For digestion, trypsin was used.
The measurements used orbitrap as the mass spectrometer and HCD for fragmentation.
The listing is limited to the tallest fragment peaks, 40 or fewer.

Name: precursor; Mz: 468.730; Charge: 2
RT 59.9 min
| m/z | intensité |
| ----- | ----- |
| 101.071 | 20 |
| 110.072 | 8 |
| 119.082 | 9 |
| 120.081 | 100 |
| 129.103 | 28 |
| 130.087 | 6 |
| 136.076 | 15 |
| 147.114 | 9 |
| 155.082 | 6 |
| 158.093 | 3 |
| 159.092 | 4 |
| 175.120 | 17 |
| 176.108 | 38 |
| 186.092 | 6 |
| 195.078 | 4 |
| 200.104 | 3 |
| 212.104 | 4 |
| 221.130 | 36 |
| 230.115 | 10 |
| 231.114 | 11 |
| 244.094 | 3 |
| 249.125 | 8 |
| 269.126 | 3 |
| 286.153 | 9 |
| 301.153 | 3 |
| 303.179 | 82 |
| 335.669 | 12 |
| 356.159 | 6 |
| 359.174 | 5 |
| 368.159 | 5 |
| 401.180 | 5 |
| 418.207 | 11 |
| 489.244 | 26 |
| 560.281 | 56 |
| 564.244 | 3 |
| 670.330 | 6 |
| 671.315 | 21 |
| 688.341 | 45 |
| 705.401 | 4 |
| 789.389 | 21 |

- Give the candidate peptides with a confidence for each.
  FTQAADQR
Reliability: confident, 99%

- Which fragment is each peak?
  {"Q immonium": 101.071, "F immonium": 120.081, "y1-NH3": 158.093, "y1": 175.120, "int QA": 200.104, "int TQ-H2O": 212.104, "a2": 221.130, "int TQ": 230.115, "b2-H2O": 231.114, "int DQ": 244.094, "b2": 249.125, "y2-NH3": 286.153, "int TQA": 301.153, "y2": 303.179, "y6-H2O 2+": 335.669, "b3-H2O": 359.174, "y3-NH3": 401.180, "y3": 418.207, "y4": 489.244, "y5": 560.281, "y6-H2O": 670.330, "y6-NH3": 671.315, "y6": 688.341, "y7": 789.389}

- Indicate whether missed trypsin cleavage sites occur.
  No, none.

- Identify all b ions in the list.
  b2.